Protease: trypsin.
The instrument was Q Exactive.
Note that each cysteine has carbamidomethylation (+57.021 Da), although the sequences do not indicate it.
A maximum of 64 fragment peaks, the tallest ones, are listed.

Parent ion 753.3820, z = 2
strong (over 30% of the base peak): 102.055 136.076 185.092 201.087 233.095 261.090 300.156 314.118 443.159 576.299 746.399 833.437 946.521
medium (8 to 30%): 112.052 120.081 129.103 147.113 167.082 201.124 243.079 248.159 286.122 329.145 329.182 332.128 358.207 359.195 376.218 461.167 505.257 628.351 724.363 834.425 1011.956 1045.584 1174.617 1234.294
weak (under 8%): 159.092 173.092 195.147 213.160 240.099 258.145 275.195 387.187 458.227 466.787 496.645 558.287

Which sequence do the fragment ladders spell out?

Precursor at m/z 753.3820 and 2+, hence neutral mass 1504.749 Da.

The y series goes from the C-terminus, and its starting value is water plus a proton (19.018):
y1 147.113: +128.095 = K
y2 248.159: +101.046 = T
y3 376.218: +128.059 = Q
y4 505.257: +129.039 = E
y5 576.299: +71.042 = A
y7 746.399: +170.100 = a gap that fits A + V, or G + L/I (order open)
y8 833.437: +87.038 = S
y9 946.521: +113.084 = L/I
y10 1045.584: +99.063 = V
y11 1174.617: +129.033 = E
MH+ exceeds the last y ion by 331.14, corresponding to a gap (residues unknown)

b-ion series, N-terminus onward, starting at 1.007 (a proton):
b2 261.090: +260.083 = a gap that fits E + M (order open)
b3 332.128: +71.038 = A
b4 461.167: +129.039 = E

The steps fix [gap 260.083]AEVLS[gap 170.100]AEQTK, where a mass stands for residues that they leave open. L stands for leucine or isoleucine, which have the same mass.

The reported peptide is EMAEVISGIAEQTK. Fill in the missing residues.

Gap 260.083 -> EM (260.083)
Gap 170.100 -> GI (170.106)
The peptide's calculated mass is 1504.744 Da.

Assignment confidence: 99%
Matched peaks: int(AE) at 201.087, y8+ at 833.437, y9+ at 946.521, a2+ at 233.095, y5+ at 576.299, b3-H2O+ at 314.118, y7+ at 746.399, b4-H2O+ at 443.159, a1+ at 102.055, b2+ at 261.090, int(AEV) at 300.156, b3+ at 332.128, y1-H2O+ at 129.103, int(IS) at 201.124, b4+ at 461.167, y4+ at 505.257, y3-NH3+ at 359.195, y1+ at 147.113, y2+ at 248.159, y10+ at 1045.584, int(SGIA) at 329.182, b2-H2O+ at 243.079, y3-H2O+ at 358.207, int(AEQ) at 329.145, y11+ at 1174.617, y3+ at 376.218, y5-H2O+ at 558.287, int(ISG) at 258.145, int(AE-CO) at 173.092, int(VI) at 213.160